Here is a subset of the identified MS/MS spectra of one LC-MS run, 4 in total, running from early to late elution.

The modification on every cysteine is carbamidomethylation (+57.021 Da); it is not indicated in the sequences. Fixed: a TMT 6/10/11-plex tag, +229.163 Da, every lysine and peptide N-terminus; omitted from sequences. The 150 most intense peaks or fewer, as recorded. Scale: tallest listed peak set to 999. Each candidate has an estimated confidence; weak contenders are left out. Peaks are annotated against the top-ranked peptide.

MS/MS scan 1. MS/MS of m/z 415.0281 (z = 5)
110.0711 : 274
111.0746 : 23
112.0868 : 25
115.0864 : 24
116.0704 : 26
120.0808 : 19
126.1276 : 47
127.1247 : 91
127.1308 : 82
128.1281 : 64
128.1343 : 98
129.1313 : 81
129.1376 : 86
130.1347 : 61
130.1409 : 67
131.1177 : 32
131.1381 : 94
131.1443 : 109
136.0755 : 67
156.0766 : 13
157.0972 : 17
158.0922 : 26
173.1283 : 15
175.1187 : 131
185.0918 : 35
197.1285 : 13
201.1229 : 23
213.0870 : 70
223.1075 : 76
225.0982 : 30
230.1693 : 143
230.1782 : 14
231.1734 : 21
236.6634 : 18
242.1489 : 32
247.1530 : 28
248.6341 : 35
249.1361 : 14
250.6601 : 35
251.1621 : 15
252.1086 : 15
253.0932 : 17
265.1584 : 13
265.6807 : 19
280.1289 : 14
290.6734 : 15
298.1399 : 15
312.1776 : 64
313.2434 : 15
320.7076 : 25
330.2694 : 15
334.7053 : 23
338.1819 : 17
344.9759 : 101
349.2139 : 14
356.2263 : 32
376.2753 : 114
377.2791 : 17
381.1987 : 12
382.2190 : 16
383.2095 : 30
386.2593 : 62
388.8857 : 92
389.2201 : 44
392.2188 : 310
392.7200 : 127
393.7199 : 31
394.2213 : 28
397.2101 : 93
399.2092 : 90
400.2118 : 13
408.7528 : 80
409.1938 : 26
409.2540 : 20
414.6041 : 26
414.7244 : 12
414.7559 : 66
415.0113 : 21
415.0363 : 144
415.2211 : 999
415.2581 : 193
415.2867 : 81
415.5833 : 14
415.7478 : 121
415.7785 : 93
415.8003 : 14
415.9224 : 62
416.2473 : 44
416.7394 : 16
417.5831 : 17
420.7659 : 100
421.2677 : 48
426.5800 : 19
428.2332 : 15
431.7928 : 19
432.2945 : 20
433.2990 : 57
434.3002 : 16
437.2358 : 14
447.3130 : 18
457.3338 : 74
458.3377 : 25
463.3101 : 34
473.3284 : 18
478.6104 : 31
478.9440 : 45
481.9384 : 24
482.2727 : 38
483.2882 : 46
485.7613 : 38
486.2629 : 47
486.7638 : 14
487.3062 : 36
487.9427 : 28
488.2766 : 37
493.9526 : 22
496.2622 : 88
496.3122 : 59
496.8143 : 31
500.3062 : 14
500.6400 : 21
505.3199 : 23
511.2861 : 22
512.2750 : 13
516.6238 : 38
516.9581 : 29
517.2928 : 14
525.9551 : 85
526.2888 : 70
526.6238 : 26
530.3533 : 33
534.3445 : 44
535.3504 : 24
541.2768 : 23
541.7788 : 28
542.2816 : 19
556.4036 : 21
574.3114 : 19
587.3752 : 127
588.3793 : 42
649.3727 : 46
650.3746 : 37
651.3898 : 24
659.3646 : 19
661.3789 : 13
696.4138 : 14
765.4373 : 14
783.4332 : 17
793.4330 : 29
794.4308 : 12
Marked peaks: 175.1187 -> y1 +R | 312.1776 -> y2 +H | 399.2092 -> y3 +S | 496.2622 -> y4 +P | 248.6341 -> y4++ | 250.6601 -> b2++ +RN | 334.7053 -> b4++ +PA | 783.4332 -> b5 +D | 392.2188 -> b5++ | 388.8857 -> b8+++ +PQR | 426.5800 -> b9+++ +I | 487.9427 -> b11+++ +PS | 525.9551 -> b12+++ +N | 158.0922 -> y1-NH3 | 381.1987 -> y3-H2O | 483.2882 -> b2-NH3 | 242.1489 -> b2-NH3++ | 290.6734 -> b3-NH3++ | 383.2095 -> b5-H2O++ | 574.3114 -> b8-NH3++ | 382.2190 -> int PQR | 110.0711 -> Imm-H | 112.0868 -> Imm-R-NH3 | 230.1693 -> intact tag | 126.1276 -> tag reporter | 127.1247 -> tag reporter | 127.1308 -> tag reporter | 128.1281 -> tag reporter | 128.1343 -> tag reporter | 129.1313 -> tag reporter | 129.1376 -> tag reporter | 130.1347 -> tag reporter | 130.1409 -> tag reporter | 131.1381 -> tag reporter | 131.1443 -> tag reporter | 111.0746 -> Imm-H isotope | 231.1734 -> intact tag isotope | 249.1361 -> y4++ isotope | 251.1621 -> b2++ isotope | 389.2201 -> b8+++ isotope | 392.7200 -> b5++ isotope | 400.2118 -> y3 isotope | 488.2766 -> b11+++ isotope | 526.2888 -> b12+++ isotope | 526.6238 -> b12+++ 2nd isotope
Interpretation: RNPADPQRIPSNPSHR (prob. 99%)
Modified residues: only the fixed ones
Share of listed intensity explained: 38%
Taxon: Mus musculus

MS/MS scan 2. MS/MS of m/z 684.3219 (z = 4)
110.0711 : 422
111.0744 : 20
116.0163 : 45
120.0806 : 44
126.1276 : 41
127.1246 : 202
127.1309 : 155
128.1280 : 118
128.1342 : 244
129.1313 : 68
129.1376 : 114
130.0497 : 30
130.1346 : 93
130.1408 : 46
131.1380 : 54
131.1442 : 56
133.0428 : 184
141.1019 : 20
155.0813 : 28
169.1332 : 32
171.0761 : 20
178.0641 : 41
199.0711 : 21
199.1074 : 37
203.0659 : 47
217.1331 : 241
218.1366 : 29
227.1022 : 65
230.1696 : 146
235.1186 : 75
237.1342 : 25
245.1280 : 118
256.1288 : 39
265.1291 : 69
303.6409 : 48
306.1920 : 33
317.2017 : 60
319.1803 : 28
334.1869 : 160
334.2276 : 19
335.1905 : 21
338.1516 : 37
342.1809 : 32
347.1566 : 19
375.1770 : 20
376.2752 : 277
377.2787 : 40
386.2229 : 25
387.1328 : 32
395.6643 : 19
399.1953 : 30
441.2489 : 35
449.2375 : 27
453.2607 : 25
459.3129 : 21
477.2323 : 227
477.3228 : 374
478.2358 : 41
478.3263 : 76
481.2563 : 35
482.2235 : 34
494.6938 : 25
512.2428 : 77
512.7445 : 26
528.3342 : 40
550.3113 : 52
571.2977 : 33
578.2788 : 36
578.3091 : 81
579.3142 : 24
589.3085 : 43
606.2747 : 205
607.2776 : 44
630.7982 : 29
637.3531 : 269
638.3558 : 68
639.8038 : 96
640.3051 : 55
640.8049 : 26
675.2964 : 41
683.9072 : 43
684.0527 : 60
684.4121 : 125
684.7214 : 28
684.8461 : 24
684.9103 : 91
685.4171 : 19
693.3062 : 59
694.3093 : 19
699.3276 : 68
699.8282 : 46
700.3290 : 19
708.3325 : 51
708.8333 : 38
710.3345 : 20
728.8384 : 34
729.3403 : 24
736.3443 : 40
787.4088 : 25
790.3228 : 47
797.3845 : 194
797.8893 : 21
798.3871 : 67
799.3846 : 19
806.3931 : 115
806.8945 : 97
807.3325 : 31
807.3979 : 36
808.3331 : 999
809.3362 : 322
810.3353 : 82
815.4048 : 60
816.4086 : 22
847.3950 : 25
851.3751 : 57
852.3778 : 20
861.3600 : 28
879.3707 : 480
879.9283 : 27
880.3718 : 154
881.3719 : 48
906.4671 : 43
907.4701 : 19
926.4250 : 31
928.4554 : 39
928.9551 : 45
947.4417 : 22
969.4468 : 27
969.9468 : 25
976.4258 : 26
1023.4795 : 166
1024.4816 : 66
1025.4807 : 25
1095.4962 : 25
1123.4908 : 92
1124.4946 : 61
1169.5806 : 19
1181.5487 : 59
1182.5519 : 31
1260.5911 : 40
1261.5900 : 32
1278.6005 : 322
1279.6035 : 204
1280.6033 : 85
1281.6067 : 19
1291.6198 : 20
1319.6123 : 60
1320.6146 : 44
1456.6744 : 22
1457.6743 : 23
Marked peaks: 376.2752 -> y1 +K | 477.3228 -> y2 +T | 637.3531 -> y3 +C | 319.1803 -> y3++ | 797.3845 -> y4 +C | 399.1953 -> y4++ | 926.4250 -> y5 +E | 1023.4795 -> y6 +P | 512.2428 -> y6++ | 1181.5487 -> y8 +GT | 1278.6005 -> y9 +P | 639.8038 -> y9++ | 708.3325 -> y10++ +H | 806.3931 -> y12++ +PV | 879.9283 -> y13++ +F | 928.4554 -> y14++ +P | 710.3345 -> y17+++ +SDA | 317.2017 -> b1 +S | 477.2323 -> b2 +C | 606.2747 -> b3 +E | 693.3062 -> b4 +S | 808.3331 -> b5 +D | 879.3707 -> b6 +A | 976.4258 -> b7 +P | 1123.4908 -> b8 +F | 1319.6123 -> b10 +PV | 1456.6744 -> b11 +H | 728.8384 -> b11++ | 969.4468 -> b16++ | 459.3129 -> y2-H2O | 1260.5911 -> y9-H2O | 630.7982 -> y9-H2O++ | 699.3276 -> y10-H2O++ | 675.2964 -> b4-H2O | 790.3228 -> b5-H2O | 861.3600 -> b6-H2O | 847.3950 -> b14-H2O++ | 449.2375 -> a2 | 578.2788 -> a3 | 851.3751 -> a6 | 1095.4962 -> a8 | 1291.6198 -> a10 | 155.0813 -> int PG | 199.1074 -> int TP | 203.0659 -> int SD | 217.1331 -> int PF-CO | 227.1022 -> int PE | 235.1186 -> int HP | 237.1342 -> int VH | 245.1280 -> int PF | 256.1288 -> int PGT | 334.1869 -> int PVH | 342.1809 -> int PFP | 387.1328 -> int PEC | 441.2489 -> int PFPV | 481.2563 -> int FPVH | 482.2235 -> int PGTPE | 578.3091 -> int PFPVH | 589.3085 -> int PVHPGT | 110.0711 -> Imm-H | 120.0806 -> Imm-F | 133.0428 -> Imm-C(cam) | 230.1696 -> intact tag | 126.1276 -> tag reporter | 127.1246 -> tag reporter | 127.1309 -> tag reporter | 128.1280 -> tag reporter | 128.1342 -> tag reporter | 129.1313 -> tag reporter | 129.1376 -> tag reporter | 130.1346 -> tag reporter | 130.1408 -> tag reporter | 131.1380 -> tag reporter | 131.1442 -> tag reporter | 111.0744 -> Imm-H isotope | 218.1366 -> int PF-CO isotope | 335.1905 -> int PVH isotope | 377.2787 -> y1 isotope | 478.2358 -> b2 isotope | 478.3263 -> y2 isotope | 512.7445 -> y6++ isotope | 579.3142 -> int PFPVH isotope | 607.2776 -> b3 isotope | 638.3558 -> y3 isotope | 640.3051 -> y9++ isotope | 640.8049 -> y9++ 2nd isotope | 694.3093 -> b4 isotope | 699.8282 -> y10-H2O++ isotope | 700.3290 -> y10-H2O++ 2nd isotope | 708.8333 -> y10++ isotope | 729.3403 -> b11++ isotope | 798.3871 -> y4 isotope | 799.3846 -> y4 2nd isotope | 806.8945 -> y12++ isotope | 807.3979 -> y12++ 2nd isotope | 809.3362 -> b5 isotope | 810.3353 -> b5 2nd isotope | 852.3778 -> a6 isotope | 880.3718 -> b6 isotope | 881.3719 -> b6 2nd isotope | 928.9551 -> y14++ isotope | 969.9468 -> b16++ isotope | 1024.4816 -> y6 isotope | 1025.4807 -> y6 2nd isotope | 1124.4946 -> b8 isotope | 1182.5519 -> y8 isotope | 1261.5900 -> y9-H2O isotope | 1279.6035 -> y9 isotope | 1280.6033 -> y9 2nd isotope | 1281.6067 -> y9 3rd isotope | 1320.6146 -> b10 isotope | 1457.6743 -> b11 isotope
Interpretation: SCESDAPFPVHPGTPECCTK (prob. 99%)
Modified residues: only the fixed ones
Share of listed intensity explained: 88%
Taxon: Mus musculus

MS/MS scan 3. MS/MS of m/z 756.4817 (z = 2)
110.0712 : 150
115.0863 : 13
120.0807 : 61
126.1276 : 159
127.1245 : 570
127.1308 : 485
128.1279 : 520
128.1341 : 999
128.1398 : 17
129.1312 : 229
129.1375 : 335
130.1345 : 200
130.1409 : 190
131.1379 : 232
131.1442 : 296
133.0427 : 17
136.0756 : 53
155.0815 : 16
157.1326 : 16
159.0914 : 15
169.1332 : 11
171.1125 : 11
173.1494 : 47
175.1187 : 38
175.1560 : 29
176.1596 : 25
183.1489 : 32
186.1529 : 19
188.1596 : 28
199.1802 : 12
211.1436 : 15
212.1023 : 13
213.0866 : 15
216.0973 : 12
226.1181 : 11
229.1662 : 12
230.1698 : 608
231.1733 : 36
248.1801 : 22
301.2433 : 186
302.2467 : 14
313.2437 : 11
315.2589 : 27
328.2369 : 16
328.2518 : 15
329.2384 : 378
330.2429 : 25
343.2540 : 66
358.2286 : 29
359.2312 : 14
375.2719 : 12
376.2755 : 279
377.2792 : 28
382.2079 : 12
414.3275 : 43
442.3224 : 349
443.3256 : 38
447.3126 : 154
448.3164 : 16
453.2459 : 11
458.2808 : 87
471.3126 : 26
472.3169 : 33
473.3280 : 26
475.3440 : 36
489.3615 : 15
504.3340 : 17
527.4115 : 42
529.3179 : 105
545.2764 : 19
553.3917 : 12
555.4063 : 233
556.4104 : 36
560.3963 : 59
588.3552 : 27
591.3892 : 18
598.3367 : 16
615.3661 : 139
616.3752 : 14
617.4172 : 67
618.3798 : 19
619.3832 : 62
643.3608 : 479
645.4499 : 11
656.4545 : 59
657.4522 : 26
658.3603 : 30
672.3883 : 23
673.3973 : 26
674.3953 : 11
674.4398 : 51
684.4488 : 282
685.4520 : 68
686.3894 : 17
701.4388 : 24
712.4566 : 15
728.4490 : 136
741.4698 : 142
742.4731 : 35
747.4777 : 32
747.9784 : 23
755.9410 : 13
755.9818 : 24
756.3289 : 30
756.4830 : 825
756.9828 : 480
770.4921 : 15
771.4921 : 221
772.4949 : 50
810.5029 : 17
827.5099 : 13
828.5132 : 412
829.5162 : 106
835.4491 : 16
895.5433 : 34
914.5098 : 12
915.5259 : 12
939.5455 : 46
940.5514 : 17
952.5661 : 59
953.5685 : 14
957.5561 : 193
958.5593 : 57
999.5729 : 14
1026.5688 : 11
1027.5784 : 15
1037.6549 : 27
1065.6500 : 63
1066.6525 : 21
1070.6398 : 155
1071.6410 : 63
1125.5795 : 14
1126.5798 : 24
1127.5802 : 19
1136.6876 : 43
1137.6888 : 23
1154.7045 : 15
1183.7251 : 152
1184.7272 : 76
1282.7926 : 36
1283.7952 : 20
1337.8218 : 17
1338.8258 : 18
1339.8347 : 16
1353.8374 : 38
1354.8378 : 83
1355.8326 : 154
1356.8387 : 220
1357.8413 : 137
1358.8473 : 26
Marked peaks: 376.2755 -> y1 +K | 447.3126 -> y2 +A | 560.3963 -> y3 +L | 617.4172 -> y4 +G | 674.4398 -> y5 +G | 771.4921 -> y6 +P | 828.5132 -> y7 +G | 957.5561 -> y8 +E | 1070.6398 -> y9 +L | 1183.7251 -> y10 +L | 329.2384 -> b1 +V | 442.3224 -> b2 +L | 555.4063 -> b3 +L | 684.4488 -> b4 +E | 741.4698 -> b5 +G | 895.5433 -> b7 +PG | 952.5661 -> b8 +G | 1065.6500 -> b9 +L | 1136.6876 -> b10 +A | 939.5455 -> y8-H2O | 301.2433 -> a1 | 414.3275 -> a2 | 527.4115 -> a3 | 656.4545 -> a4 | 1037.6549 -> a9 | 747.4777 -> p-H2O++ | 756.4830 -> p++ | 155.0815 -> int GP | 171.1125 -> int GL | 212.1023 -> int GPG | 230.1698 -> intact tag | 126.1276 -> tag reporter | 127.1245 -> tag reporter | 127.1308 -> tag reporter | 128.1279 -> tag reporter | 128.1341 -> tag reporter | 128.1398 -> tag reporter | 129.1312 -> tag reporter | 129.1375 -> tag reporter | 130.1345 -> tag reporter | 130.1409 -> tag reporter | 131.1379 -> tag reporter | 131.1442 -> tag reporter | 231.1733 -> intact tag isotope | 302.2467 -> a1 isotope | 330.2429 -> b1 isotope | 377.2792 -> y1 isotope | 443.3256 -> b2 isotope | 448.3164 -> y2 isotope | 556.4104 -> b3 isotope | 657.4522 -> a4 isotope | 685.4520 -> b4 isotope | 742.4731 -> b5 isotope | 747.9784 -> p-H2O++ isotope | 756.9828 -> p++ isotope | 772.4949 -> y6 isotope | 829.5162 -> y7 isotope | 940.5514 -> y8-H2O isotope | 953.5685 -> b8 isotope | 958.5593 -> y8 isotope | 1066.6525 -> b9 isotope | 1071.6410 -> y9 isotope | 1137.6888 -> b10 isotope | 1184.7272 -> y10 isotope
Interpretation: VLLEGPGGLAK (prob. 99%)
Modified residues: only the fixed ones
Share of listed intensity explained: 76%

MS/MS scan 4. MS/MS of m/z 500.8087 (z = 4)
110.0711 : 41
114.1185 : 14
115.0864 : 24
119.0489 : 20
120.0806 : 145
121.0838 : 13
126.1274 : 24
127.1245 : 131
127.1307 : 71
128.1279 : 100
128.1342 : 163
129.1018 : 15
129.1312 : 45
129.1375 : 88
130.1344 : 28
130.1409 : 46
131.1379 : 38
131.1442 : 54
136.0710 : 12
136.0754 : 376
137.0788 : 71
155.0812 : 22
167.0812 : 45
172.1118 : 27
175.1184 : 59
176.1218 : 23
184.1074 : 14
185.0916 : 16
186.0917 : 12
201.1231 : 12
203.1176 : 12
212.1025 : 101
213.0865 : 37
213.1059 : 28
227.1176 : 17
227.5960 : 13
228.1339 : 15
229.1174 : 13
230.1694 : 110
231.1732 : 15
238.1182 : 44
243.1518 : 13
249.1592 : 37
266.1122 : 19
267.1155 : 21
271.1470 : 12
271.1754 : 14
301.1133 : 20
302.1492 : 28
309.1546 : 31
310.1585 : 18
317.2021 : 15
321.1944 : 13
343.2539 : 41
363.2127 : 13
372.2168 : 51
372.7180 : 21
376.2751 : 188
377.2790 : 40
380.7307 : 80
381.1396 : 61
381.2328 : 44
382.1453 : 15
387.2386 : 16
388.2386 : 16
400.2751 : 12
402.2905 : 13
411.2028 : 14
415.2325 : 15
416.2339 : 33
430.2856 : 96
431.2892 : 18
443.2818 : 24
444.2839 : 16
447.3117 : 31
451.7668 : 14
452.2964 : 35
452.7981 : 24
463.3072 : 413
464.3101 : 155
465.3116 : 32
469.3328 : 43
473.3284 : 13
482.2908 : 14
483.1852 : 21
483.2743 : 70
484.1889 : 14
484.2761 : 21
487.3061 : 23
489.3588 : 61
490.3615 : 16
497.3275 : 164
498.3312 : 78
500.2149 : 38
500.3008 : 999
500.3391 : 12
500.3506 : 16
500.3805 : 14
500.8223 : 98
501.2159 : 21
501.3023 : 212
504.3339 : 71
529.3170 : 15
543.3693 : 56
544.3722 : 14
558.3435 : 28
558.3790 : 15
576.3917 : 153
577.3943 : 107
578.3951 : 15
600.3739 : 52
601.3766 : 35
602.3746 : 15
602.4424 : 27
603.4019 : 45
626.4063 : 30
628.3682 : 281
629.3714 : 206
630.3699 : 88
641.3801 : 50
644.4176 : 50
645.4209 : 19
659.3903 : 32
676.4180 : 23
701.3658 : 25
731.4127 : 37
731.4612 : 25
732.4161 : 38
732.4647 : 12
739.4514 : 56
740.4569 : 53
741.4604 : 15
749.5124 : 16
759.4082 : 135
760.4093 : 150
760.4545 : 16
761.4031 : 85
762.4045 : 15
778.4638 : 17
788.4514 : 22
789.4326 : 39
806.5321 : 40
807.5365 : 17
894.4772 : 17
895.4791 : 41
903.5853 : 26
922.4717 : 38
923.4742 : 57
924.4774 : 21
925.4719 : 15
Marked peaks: 376.2751 -> y1 +K | 504.3339 -> y2 +Q | 603.4019 -> y3 +V | 731.4612 -> y4 +Q | 317.2021 -> b1 +S | 430.2856 -> b2 +I | 543.3693 -> b3 +I | 644.4176 -> b4 +T | 487.3061 -> y2-NH3 | 626.4063 -> b4-H2O | 402.2905 -> a2 | 230.1694 -> intact tag | 126.1274 -> tag reporter | 127.1245 -> tag reporter | 127.1307 -> tag reporter | 128.1279 -> tag reporter | 128.1342 -> tag reporter | 129.1312 -> tag reporter | 129.1375 -> tag reporter | 130.1344 -> tag reporter | 130.1409 -> tag reporter | 131.1379 -> tag reporter | 131.1442 -> tag reporter | 231.1732 -> intact tag isotope | 377.2790 -> y1 isotope | 431.2892 -> b2 isotope | 544.3722 -> b3 isotope | 645.4209 -> b4 isotope | 732.4647 -> y4 isotope
Interpretation: SIITLDGGALVQVQK (prob. 90%)
Modified residues: only the fixed ones
Share of listed intensity explained: 20%
Taxon: Mus musculus

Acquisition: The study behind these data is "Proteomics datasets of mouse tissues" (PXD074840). Sample from Mus musculus. Sample details: strain: C57BL/6N; sex: male and female mixed in TMT set. Enzyme used for proteolysis: trypsin. Fragmentation by HCD; spectra measured on Orbitrap Exploris 240.